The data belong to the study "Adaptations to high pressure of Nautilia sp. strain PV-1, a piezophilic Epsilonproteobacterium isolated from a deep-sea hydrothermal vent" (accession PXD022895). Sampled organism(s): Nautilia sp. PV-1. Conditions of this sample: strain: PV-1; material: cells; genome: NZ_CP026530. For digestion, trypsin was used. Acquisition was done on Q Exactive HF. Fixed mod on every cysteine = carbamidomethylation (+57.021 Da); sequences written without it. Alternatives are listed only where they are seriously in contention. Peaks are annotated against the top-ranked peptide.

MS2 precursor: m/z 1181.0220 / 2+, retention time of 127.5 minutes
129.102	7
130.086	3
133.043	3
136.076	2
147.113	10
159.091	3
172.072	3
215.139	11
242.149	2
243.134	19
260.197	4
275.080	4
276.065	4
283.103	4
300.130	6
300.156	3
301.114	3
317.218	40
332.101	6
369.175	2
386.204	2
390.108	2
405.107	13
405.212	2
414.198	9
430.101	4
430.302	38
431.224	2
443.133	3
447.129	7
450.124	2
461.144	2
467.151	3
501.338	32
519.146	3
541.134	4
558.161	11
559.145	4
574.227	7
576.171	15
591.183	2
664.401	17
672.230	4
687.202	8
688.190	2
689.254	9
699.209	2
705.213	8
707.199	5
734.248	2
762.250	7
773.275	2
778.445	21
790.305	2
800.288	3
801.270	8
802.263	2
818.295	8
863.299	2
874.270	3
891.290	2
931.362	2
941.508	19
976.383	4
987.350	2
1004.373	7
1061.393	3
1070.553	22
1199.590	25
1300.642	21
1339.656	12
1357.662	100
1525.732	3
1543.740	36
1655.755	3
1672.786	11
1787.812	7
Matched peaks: 147.113 y1 +K | 260.197 y2 +L | 317.218 y3 +G | 430.302 y4 +L | 501.338 y5 +A | 664.401 y6 +Y | 778.445 y7 +N | 941.508 y8 +Y | 1070.553 y9 +E | 1199.590 y10 +E | 1300.642 y11 +T | 1357.662 y12 +G | 1543.740 y13 +W | 1672.786 y14 +E | 1787.812 y15 +D | 243.134 b2 +IE | 300.156 b3 +G | 414.198 b4 +N | 574.227 b5 +C | 689.254 b6 +D | 818.295 b7 +E | 1004.373 b8 +W | 1061.393 b9 +G | 129.102 y1-H2O | 130.086 y1-NH3 | 1339.656 y12-H2O | 1525.732 y13-H2O | 1655.755 y14-NH3 | 672.230 b6-NH3 | 800.288 b7-H2O | 801.270 b7-NH3 | 987.350 b8-NH3 | 215.139 a2 | 386.204 a4 | 790.305 a7 | 976.383 a8 | 172.072 GN internal | 242.149 ALG internal | 275.080 NC internal | 276.065 CD internal | 283.103 EGN-H2O internal | 301.114 EGN internal | 332.101 GNC internal | 390.108 NCD internal | 405.107 CDE internal | 405.212 YALG internal | 447.129 GNCD internal | 461.144 EGNC internal | 519.146 NCDE internal | 591.183 CDEW internal | 133.043 imm(C(cam)) | 136.076 imm(Y) | 159.091 imm(W)
Candidate sequences:
1. IEGNCDEWGTEEYNYALGLK [99%]
Elemental formula: C103H149N25O37S | Theoretical neutral mass: 2360.0267 Da | Bond coverage: 18 of 19 | Measured neutral mass: 2360.029 Da | Residues the ladder does not order: I1-E2